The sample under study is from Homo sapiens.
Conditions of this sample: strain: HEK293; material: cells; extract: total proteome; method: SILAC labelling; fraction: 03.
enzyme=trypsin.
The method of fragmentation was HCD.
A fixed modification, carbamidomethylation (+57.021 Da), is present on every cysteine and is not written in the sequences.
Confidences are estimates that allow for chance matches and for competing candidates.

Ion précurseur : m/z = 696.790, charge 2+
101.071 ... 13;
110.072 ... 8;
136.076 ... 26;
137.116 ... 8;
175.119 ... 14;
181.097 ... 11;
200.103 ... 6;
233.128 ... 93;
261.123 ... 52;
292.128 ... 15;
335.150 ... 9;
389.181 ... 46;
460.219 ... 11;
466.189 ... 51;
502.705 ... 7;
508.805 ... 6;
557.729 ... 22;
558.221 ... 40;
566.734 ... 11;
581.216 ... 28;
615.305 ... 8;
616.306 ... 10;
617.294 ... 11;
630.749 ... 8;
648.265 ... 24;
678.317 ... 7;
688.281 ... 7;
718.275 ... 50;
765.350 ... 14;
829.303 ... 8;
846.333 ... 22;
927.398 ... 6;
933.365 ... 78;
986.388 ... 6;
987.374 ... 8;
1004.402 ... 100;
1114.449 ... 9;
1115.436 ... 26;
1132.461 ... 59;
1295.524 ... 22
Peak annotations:
m/z 175.119: y1
m/z 335.150: y2
m/z 466.189: y3
m/z 581.216: y4
m/z 718.275: y5
m/z 846.333: y6
m/z 933.365: y7
m/z 1004.402: y8
m/z 502.705: y8^2+
m/z 1132.461: y9
m/z 566.734: y9^2+
m/z 1295.524: y10
m/z 648.265: y10^2+
m/z 261.123: b2
m/z 389.181: b3
m/z 460.219: b4
m/z 927.398: b8
m/z 829.303: y6-17
m/z 986.388: y8-18
m/z 987.374: y8-17
m/z 1114.449: y9-18
m/z 1115.436: y9-17
m/z 557.729: y9-18^2+
m/z 558.221: y9-17^2+
m/z 233.128: a2
m/z 688.281: precursor-17^2+
m/z 200.103: int(QA)
m/z 292.128: int(YQ)
m/z 101.071: immonium Q
m/z 110.072: immonium H
m/z 136.076: immonium Y
Sequences that fit: {"PYQASQHDMCR": "99%"}
PTMs: only the fixed ones | Molecular formula: C56H85N19O19S2 | Calculated monoisotopic mass: 1391.5711 Da | Protein: Histone deacetylase 3 (HDAC3, O15379) | Protein's organism: Homo sapiens